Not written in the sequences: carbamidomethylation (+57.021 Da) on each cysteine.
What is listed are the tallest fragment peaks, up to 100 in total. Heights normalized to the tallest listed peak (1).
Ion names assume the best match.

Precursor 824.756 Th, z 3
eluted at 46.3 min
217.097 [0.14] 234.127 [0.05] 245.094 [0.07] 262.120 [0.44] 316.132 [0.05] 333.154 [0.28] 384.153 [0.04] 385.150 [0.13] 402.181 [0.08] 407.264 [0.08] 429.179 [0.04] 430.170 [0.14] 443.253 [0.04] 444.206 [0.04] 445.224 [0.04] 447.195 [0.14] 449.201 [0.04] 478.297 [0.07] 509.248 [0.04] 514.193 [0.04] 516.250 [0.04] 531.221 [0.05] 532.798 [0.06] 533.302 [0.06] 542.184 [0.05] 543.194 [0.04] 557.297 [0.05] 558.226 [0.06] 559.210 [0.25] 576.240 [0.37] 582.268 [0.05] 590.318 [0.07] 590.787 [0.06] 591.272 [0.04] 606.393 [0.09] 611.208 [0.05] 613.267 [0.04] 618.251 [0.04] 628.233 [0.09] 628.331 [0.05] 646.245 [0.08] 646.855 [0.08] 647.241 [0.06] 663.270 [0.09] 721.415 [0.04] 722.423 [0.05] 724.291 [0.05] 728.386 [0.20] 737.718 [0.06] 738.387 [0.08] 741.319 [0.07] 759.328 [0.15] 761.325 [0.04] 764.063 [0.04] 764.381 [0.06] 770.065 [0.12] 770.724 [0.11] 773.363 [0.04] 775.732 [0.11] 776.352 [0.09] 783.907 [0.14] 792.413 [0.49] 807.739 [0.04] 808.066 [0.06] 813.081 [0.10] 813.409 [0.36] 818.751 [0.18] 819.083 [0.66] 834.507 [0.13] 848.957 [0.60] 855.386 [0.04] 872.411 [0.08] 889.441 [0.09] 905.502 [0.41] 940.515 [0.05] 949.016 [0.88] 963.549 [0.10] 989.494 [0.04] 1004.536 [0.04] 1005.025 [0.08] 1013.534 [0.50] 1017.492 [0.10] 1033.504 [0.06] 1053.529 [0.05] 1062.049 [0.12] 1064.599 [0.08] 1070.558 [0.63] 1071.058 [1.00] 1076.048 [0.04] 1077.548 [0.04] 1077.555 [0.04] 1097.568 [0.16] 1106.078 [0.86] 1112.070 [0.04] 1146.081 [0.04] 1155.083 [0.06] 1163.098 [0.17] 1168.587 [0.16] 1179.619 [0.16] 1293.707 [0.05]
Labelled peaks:
407.26 → y3
478.30 → y4
606.39 → y5
721.42 → y6
834.51 → y7
963.55 → y8
1064.60 → y9
532.80 → y9^2
1179.62 → y10
590.32 → y10^2
646.86 → y11^2
728.39 → y12^2
792.41 → y13^2
848.96 → y14^2
905.50 → y15^2
949.02 → y16^2
1013.53 → y17^2
1070.56 → y18^2
1106.08 → y19^2
737.72 → y19^3
1163.10 → y20^2
775.73 → y20^3
262.12 → b2
333.15 → b3
447.20 → b4
576.24 → b5
663.27 → b6
776.35 → b7
889.44 → b8
1017.49 → b9
1033.50 → b18^2
783.91 → y13-17^2
940.52 → y16-17^2
1004.54 → y17-18^2
1005.03 → y17-17^2
1062.05 → y18-17^2
1097.57 → y19-17^2
245.09 → b2-17
316.13 → b3-17
430.17 → b4-17
558.23 → b5-18
559.21 → b5-17
646.25 → b6-17
759.33 → b7-17
872.41 → b8-17
234.13 → a2
818.75 → p-18^3
819.08 → p-17^3
444.21 → int(NESL)
533.30 → y9^2 isotope
1071.06 → y18^2 isotope
Rank 1: FNANESLIQYIDTEIDKAFIK (50%) or FNANESLIQYIDTELDKAFIK (50%)
Measured neutral mass: 2471.246 Da

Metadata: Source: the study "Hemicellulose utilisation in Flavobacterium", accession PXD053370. Origin (species): Flavobacterium sp. F52. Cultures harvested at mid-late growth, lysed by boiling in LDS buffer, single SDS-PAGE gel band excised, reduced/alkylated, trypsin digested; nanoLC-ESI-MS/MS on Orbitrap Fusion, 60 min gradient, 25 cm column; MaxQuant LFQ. Recorded for this sample: material: whole cells; medium: minimal A medium with glucose. Digestion enzyme: trypsin. Source instrument: Orbitrap Fusion.